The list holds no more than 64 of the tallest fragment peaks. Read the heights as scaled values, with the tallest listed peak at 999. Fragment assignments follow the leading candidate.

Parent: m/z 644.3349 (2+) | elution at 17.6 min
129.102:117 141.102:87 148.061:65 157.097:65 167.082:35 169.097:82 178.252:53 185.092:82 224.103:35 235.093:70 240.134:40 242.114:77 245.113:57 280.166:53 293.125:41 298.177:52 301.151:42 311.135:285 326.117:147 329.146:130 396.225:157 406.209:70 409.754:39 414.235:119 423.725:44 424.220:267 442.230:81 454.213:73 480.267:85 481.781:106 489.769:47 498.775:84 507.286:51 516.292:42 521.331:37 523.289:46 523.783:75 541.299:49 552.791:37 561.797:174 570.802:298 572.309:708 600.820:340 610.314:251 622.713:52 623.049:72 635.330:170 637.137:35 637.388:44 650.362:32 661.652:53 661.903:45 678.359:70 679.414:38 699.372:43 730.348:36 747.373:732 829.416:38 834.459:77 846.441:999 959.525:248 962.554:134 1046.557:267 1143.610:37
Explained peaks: 157.097 = int PS-CO; 167.082 = int PS-H2O; 185.092 = int PS; 224.103 = b(3)-H2O; 242.114 = b(3); 280.166 = int PSI-H2O; 298.177 = int PSI; 301.151 = a(4); 311.135 = b(4)-H2O; 326.117 = y(2); 329.146 = b(4); 414.235 = a(5); 423.725 = y(6)++; 424.220 = b(5)-H2O; 442.230 = b(5); 454.213 = y(3); 480.267 = y(7)++; 481.781 = b(9)++; 521.331 = int VHRK; 523.289 = b(6)-H2O; 523.783 = y(8)++; 541.299 = b(6); 552.791 = b(10)-H2O++; 561.797 = b(10)++; 572.309 = y(9)++; 600.820 = y(10)++; 610.314 = y(4); 635.330 = parent-H2O++; 650.362 = a(7); 678.359 = b(7); 730.348 = y(5)-NH3; 747.373 = y(5); 829.416 = y(6)-NH3; 834.459 = b(8); 846.441 = y(6); 959.525 = y(7); 962.554 = b(9); 1046.557 = y(8); 1143.610 = y(9)
Suggested sequence: SGPSIVHRKC(cam)F, confident
Formula: C56H90N18O15S; Share of listed intensity explained: 78%; Order not shown by the fragments: none

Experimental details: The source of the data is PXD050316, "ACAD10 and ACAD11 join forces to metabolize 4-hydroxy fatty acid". The sample originates from Homo sapiens. Sample details: material: cell lysate affinity pull-down; extract: anti-HA pull-down. Enzyme: Glu-C. Setup: Orbitrap Fusion Lumos, HCD.